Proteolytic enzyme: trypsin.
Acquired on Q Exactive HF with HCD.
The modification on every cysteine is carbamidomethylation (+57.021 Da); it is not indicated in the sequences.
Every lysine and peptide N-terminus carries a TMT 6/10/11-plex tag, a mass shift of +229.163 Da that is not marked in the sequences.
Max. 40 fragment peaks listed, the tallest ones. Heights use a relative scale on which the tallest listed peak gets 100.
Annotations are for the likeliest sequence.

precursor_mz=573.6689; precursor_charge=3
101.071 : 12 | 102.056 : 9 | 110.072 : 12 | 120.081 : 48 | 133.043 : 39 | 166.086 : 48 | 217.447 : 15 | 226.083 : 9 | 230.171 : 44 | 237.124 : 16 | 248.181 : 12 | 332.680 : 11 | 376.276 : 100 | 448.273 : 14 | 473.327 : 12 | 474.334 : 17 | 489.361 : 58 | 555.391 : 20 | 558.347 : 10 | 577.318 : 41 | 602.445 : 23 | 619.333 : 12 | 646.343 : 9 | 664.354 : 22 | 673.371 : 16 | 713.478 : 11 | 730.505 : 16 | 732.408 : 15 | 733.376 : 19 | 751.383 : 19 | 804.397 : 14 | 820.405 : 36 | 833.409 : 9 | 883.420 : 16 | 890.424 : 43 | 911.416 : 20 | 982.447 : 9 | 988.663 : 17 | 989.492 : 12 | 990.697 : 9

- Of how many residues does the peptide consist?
  Residues: 11.

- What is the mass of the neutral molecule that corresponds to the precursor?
  First m/z − 1.00728, then × 3: 1717.985 Da.

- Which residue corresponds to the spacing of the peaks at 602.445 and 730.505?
  The interval measures 128.060 and matches glutamine (Q), residue mass 128.059.

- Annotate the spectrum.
  y(1) = 376.28, y(2) = 489.36, y(3) = 602.45, y(4) = 730.51, b(3) = 558.35, b(4) = 673.37, b(5) = 833.41, b(6) = 890.42, b(7) = 989.49, y(4)-NH3 = 713.48, immonium Q = 101.07, immonium C(cam) = 133.04, cleaved tag = 230.17

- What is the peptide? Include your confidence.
  NTLDCGVQILK 99%
Probably co-isolated: FAESSCAF (2+), giving y(1) = 166.09, y(2) = 237.12, b(2) = 448.27, b(3) = 577.32, b(4) = 664.35, b(5) = 751.38, b(6) = 911.42, b(7) = 982.45